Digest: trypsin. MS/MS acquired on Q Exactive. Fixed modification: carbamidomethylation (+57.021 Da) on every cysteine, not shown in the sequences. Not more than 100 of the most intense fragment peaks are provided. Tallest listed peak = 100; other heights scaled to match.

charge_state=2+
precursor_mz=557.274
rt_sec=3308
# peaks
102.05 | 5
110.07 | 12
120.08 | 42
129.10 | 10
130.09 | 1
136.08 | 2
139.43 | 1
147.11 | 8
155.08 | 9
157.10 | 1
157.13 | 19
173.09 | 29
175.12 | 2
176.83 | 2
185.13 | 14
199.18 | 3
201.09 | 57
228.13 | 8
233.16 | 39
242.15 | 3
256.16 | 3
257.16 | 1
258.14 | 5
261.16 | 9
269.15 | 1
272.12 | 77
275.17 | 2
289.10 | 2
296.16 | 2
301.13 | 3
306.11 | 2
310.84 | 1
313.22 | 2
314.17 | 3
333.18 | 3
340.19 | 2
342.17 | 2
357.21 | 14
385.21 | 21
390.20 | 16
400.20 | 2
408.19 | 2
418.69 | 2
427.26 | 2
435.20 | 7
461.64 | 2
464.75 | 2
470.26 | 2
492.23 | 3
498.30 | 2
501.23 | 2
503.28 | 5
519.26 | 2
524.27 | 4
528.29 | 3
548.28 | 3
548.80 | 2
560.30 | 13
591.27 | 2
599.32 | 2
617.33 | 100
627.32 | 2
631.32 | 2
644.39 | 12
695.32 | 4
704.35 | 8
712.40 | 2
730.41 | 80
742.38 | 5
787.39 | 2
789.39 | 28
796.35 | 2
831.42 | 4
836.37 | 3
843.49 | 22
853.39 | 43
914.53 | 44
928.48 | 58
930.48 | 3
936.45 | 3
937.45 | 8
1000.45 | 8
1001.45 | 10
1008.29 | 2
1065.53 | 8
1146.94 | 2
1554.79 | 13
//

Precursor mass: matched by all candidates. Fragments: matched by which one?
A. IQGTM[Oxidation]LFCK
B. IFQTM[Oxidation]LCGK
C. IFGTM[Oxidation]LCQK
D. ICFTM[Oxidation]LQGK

Option C. Count of matched b and y ions: 4 for A, 4 for B, 8 for C and 2 for D.

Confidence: confident, 99%
Peak labels: 853.39 = y7 | 120.08 = immonium F | 233.16 = a2 | 789.39 = y7-CH4SO | 129.10 = y1-H2O | 1001.45 = y8 isotope | 261.16 = b2 | 147.11 = y1 | 1000.45 = y8 | 435.20 = y3 | 258.14 = y2-NH3 | 695.32 = y5 | 548.28 = y4 | 936.45 = y8-CH4SO | 836.37 = y7-NH3 | 418.69 = y7-NH3++ | 275.17 = y2 | 130.09 = y1-NH3 | 257.16 = y2-H2O
Looks chimeric with: AEALIGGLGGEK (2+, m/z 557.81): 201.09 = b2 | 272.12 = b3 | 333.18 = y3 | 385.21 = b4 | 390.20 = y4 | 503.28 = y5 | 560.30 = y6 | 617.33 = y7 | 730.41 = y8 | 843.49 = y9 | 914.53 = y10